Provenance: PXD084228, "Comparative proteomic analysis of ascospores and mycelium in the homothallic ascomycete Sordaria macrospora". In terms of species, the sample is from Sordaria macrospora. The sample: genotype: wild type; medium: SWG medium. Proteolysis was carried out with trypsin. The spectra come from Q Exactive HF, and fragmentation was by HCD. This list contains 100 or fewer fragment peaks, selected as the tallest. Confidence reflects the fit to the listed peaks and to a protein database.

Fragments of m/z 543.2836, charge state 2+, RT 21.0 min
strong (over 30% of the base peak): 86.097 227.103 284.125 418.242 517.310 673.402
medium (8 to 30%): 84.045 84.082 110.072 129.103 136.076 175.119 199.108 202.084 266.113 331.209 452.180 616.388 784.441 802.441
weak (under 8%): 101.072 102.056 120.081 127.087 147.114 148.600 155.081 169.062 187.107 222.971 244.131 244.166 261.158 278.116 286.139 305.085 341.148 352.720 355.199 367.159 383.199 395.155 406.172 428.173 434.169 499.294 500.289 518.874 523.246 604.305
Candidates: {"EGPEGVVSGVR": "confident, 99%"}
PTMs: none
Calculated mass: 1084.5513 Da
Share of listed intensity explained: 69%
Backbone bonds with an ion: 6 of 10
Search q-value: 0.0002
Protein's organism: Sordaria macrospora
Precursor neutral mass: 1084.553 Da
Assigned peaks: 84.05 -> immonium E-18, 102.06 -> a1, 127.09 -> internal GP-28, 155.08 -> internal GP, 169.06 -> b2-18, 175.12 -> y1, 187.11 -> internal VS, 199.11 -> internal PE-28, 227.10 -> internal PE, 244.13 -> internal VSG, 266.11 -> b3-18, 284.13 -> b3, 286.14 -> internal EGV, 331.21 -> y3, 341.15 -> internal GPEG, 395.16 -> b4-18, 418.24 -> y4, 452.18 -> b5-18, 499.29 -> y5-18, 500.29 -> y5-17, 517.31 -> y5, 673.40 -> y7, 802.44 -> y8